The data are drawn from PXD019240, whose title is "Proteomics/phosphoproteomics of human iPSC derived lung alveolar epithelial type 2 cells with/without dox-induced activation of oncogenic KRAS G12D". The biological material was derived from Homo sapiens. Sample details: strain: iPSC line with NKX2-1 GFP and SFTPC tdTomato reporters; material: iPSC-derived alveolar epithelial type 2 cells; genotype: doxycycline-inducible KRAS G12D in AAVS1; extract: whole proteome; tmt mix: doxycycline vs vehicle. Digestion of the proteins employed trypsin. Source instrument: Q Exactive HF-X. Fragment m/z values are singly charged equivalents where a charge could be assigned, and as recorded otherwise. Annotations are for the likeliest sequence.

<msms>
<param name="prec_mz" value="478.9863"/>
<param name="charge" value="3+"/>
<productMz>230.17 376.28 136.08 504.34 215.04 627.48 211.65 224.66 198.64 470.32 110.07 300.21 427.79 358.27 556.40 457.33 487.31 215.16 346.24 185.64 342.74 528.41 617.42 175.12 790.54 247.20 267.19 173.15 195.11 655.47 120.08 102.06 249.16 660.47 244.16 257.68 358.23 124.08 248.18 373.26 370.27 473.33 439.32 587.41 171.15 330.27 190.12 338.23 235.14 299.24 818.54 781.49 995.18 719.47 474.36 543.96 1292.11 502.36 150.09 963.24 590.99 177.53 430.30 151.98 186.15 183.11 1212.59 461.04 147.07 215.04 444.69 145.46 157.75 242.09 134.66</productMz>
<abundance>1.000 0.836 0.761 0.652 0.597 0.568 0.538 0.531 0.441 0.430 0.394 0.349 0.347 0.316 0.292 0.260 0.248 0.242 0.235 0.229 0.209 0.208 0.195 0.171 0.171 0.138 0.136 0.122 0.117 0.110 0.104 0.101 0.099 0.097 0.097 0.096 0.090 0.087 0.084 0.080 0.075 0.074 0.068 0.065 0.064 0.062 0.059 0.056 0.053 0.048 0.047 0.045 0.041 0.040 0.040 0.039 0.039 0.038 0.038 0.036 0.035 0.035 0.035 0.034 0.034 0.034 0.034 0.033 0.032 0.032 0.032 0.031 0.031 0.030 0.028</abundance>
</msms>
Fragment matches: 136.08 is immonium Y; 230.17 is whole tag; 244.16 is y2-17^2; 330.27 is a1; 358.27 is y1-18; 376.28 is y1; 439.32 is b2-18; 457.33 is b2; 487.31 is y2-17; 504.34 is y2; 528.41 is a3; 556.40 is b3; 617.42 is y3; 627.48 is a4; 655.47 is b4; 790.54 is a5; 818.54 is b5
Best candidate: K[+229.1629]VVVYLQK[+229.1629] 0.80 / [+229.1629]-KVVVYLQK[+229.1629] 0.10
Protein match: Dipeptidyl peptidase 1 (CTSC, P53634) | Species: Homo sapiens | Observed mass: 1433.937 Da